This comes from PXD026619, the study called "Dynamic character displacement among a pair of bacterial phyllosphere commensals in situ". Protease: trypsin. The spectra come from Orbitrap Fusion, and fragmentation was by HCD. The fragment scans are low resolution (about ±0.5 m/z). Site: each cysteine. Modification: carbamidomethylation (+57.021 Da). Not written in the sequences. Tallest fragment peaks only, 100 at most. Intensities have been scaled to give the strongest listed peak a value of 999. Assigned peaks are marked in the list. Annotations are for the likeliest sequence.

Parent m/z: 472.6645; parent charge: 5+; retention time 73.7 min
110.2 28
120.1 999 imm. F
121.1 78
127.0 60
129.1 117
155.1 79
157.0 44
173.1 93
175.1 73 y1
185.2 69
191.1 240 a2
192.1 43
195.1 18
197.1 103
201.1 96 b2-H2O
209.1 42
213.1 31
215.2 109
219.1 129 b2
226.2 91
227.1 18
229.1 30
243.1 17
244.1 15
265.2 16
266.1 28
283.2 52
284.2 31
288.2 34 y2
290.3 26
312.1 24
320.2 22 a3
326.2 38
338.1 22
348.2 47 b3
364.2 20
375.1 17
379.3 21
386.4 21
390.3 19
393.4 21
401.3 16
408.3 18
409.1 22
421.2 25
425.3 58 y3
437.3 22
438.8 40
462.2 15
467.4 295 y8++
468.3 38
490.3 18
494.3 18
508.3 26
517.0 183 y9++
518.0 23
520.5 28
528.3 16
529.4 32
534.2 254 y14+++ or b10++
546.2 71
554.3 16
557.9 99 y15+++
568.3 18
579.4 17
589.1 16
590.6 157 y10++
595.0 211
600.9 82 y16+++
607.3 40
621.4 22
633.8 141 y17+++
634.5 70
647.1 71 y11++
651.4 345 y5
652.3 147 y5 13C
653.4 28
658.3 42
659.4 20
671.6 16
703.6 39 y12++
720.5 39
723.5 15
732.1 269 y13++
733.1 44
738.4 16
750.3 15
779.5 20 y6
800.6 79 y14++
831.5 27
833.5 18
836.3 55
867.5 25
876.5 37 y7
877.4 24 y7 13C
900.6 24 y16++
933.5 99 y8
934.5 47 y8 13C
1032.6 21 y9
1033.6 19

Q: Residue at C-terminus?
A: Residue: arginine (R).

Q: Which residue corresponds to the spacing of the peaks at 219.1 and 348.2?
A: The observed gap, 129.1, agrees with the residue mass of glutamate (E), 129.0.

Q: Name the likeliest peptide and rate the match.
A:
- FAEIVEAHGLIFVGPKPEHIR 0.85
- FAEIVEAHGIIFVGPKPEHIR 0.15